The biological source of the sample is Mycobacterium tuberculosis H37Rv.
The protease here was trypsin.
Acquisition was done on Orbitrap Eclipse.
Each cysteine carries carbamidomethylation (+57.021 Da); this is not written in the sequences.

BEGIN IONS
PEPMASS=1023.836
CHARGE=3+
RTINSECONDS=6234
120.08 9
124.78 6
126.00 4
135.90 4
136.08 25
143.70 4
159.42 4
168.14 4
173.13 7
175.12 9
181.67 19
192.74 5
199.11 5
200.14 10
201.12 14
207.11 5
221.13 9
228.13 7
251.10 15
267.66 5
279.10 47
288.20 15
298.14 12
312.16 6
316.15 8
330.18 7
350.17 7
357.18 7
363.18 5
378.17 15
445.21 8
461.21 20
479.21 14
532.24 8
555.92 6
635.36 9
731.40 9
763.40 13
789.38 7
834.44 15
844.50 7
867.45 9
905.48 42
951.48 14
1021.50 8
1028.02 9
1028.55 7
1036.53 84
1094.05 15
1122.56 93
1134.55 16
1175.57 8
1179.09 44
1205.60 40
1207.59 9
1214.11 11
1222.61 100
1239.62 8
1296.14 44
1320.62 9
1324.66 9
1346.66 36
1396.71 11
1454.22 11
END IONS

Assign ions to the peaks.
120.08,Imm-F
136.08,Imm-Y
173.13,int VT-CO
175.12,y1
201.12,int VT
251.10,a2
279.10,b2
288.20,y2
316.15,int DVT
350.17,a3
378.17,b3
461.21,b4-H2O
479.21,b4
635.36,y5
763.40,y6
834.44,y7
905.48,y8
951.48,y18^2+
1028.02,y20-NH3^2+
1036.53,y20^2+
1094.05,y21^2+
1122.56,y22^2+
1134.55,y10
1179.09,y23^2+
1205.60,y11
1214.11,y24-NH3^2+
1222.61,y24^2+
1296.14,y25^2+
1320.62,y12
1324.66,b12
1346.66,y26^2+

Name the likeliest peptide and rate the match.
#1 YDVTFSLGDGLRPGSIADANDAAQFAELR (confident, 99%)

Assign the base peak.
The signal at m/z 1222.61 corresponds to y24^2+, namely the last 24 residues (SLGDGLRPGSIADANDAAQFAELR), charge 2+.

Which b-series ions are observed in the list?
b2, b3, b4 and b12.

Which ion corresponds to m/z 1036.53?
The ion at m/z 1036.53 is y20^2+, corresponding to the last 20 residues (GLRPGSIADANDAAQFAELR), charge 2+.

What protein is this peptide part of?
Phosphomethylpyrimidine synthase (thiC, P9WG79), residues 293 to 321.